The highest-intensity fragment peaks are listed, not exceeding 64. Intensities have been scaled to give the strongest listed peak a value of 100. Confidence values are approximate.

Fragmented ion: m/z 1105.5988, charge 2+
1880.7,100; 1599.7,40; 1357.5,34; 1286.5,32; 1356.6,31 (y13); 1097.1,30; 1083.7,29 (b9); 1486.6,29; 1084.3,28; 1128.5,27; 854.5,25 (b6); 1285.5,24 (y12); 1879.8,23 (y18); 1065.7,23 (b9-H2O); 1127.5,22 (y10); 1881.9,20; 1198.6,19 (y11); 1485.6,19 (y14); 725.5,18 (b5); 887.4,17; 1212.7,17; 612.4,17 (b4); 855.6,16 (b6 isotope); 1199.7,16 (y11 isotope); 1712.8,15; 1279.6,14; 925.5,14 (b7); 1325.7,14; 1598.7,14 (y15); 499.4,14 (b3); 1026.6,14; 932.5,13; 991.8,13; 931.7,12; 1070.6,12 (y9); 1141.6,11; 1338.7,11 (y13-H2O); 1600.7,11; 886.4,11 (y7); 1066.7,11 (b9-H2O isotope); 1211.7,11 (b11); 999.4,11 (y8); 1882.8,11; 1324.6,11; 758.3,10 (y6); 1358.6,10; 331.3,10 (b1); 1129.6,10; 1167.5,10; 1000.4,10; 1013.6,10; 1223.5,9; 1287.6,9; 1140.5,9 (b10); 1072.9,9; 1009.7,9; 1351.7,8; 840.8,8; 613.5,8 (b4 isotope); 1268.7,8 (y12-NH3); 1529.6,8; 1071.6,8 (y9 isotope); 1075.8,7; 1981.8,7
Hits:
#1 (tmt)-TPAILEASAGAIQNLC(nem)AGR, very strong
Mods: a TMT 6/10/11-plex tag on the N-terminus and N-ethylmaleimide on C16
Molecular formula: C92[13C]4H161N26[15N]O30S
Theoretical neutral mass: 2209.1728 Da
Mass error: +4.6 ppm
Cleavages seen: 12 of 18

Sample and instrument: The sample material stems from Mus musculus. Enzyme: trypsin. Precursors were fragmented using CID; instrument: LTQ Orbitrap Velos. Low-resolution MS/MS; allow 0.5 m/z on fragment masses.